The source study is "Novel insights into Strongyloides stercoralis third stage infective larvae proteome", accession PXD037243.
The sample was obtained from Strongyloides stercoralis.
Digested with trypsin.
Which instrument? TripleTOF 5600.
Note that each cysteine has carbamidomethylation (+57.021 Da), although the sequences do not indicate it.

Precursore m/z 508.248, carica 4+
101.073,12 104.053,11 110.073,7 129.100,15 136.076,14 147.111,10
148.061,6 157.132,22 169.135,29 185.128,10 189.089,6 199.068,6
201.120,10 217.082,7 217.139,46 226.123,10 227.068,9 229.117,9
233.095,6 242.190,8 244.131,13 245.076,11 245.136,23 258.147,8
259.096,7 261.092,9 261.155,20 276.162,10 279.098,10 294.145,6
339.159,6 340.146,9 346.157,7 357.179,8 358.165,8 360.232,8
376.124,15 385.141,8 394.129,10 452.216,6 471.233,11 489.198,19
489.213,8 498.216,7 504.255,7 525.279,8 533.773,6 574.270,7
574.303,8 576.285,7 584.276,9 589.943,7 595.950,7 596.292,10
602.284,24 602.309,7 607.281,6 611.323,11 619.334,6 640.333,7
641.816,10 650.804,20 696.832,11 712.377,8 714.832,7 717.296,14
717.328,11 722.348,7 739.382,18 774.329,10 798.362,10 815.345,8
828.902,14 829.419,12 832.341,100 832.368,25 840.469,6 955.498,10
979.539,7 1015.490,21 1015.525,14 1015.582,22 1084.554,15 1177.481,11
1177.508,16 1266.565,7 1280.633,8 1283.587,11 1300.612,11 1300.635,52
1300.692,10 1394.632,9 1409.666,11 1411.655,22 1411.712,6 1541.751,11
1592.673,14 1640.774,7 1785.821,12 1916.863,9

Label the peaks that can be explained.
147.111 (y1 +K), 261.155 (y2 +N), 611.323 (y5 +NHV), 712.377 (y6 +T), 840.469 (y7 +K), 955.498 (y8 +D), 1084.554 (y9 +E), 1300.612 (y11 +SE), 650.804 (y11(2+)), 714.832 (y12(2+) +Q), 1541.751 (y13 +L), 828.902 (y14(2+) +D), 1785.821 (y15 +E), 595.950 (y15(3+)), 1916.863 (y16 +M), 245.136 (b2 +LM), 489.198 (b4 +ED), 602.284 (b5 +L), 244.131 (y2-NH3), 533.773 (y9-H2O(2+)), 1283.587 (y11-NH3), 641.816 (y11-H2O(2+)), 1411.655 (y12-NH3), 584.276 (b5-H2O), 217.139 (a2), 357.179 (internal DLQ), 104.053 (M immonium), 110.073 (H immonium)

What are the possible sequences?
LMEDLQSEEDKTNHVNK
P(correct): 99%